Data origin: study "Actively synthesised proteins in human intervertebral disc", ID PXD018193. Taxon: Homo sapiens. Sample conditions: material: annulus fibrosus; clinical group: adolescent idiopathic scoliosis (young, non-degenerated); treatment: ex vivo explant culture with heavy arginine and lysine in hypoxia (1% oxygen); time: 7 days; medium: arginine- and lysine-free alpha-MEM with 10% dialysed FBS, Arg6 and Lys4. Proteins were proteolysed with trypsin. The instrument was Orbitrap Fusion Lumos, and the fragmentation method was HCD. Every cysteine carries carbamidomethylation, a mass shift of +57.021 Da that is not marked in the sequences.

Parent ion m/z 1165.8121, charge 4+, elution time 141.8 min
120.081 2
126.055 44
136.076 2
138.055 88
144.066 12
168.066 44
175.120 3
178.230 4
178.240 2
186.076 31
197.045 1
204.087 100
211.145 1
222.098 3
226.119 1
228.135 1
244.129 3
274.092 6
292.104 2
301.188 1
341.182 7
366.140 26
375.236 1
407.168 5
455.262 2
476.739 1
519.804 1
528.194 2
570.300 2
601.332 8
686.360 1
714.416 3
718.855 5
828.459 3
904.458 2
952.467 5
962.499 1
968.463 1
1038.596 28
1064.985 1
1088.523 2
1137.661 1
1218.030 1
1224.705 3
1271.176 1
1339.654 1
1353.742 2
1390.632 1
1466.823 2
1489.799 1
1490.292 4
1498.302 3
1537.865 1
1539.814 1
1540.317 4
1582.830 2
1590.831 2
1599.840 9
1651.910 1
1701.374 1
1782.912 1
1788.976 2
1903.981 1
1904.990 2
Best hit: LNNLTFLYLDHNALESVPLNLPESLR plus an N-glycan near 1664 Da; its composition is open, taking the precursor as the M+1 isotope peak (confidence 90%)
Measured neutral mass: 4659.219 Da
Assigned peaks:
120.081 2 immonium F
126.055 44 n/a
136.076 2 immonium Y
138.055 88 ox HexNAc fragment
144.066 12 ox HexNAc fragment
168.066 44 ox HexNAc-2H2O
175.120 3 y1
178.230 4 n/a
178.240 2 n/a
186.076 31 ox HexNAc-H2O
197.045 1 n/a
204.087 100 ox HexNAc
211.145 1 internal-PL
222.098 3 n/a
226.119 1 n/a
228.135 1 b2
244.129 3 y4-NH3^2+
274.092 6 n/a
292.104 2 n/a
301.188 1 n/a
341.182 7 n/a
366.140 26 ox HexHexNAc
375.236 1 y3
407.168 5 n/a
455.262 2 b4
476.739 1 n/a
519.804 1 y9^2+
528.194 2 ox Hex2HexNAc
570.300 2 n/a
601.332 8 y5
686.360 1 n/a
714.416 3 y6
718.855 5 n/a
828.459 3 y7
904.458 2 n/a
952.467 5 n/a
962.499 1 b8-NH3
968.463 1 n/a
1038.596 28 y9
1064.985 1 n/a
1088.523 2 n/a
1137.661 1 y10
1218.030 1 n/a
1224.705 3 y11
1271.176 1 y22^2+
1339.654 1 n/a
1353.742 2 y12
1390.632 1 n/a
1466.823 2 y13
1489.799 1 n/a
1490.292 4 n/a
1498.302 3 Y0^2+
1537.865 1 y14
1539.814 1 n/a
1540.317 4 n/a
1582.830 2 n/a
1590.831 2 n/a
1599.840 9 Y1^2+
1651.910 1 y15
1701.374 1 Y2^2+
1782.912 1 n/a
1788.976 2 y16
1903.981 1 y17
1904.990 2 y17 isotope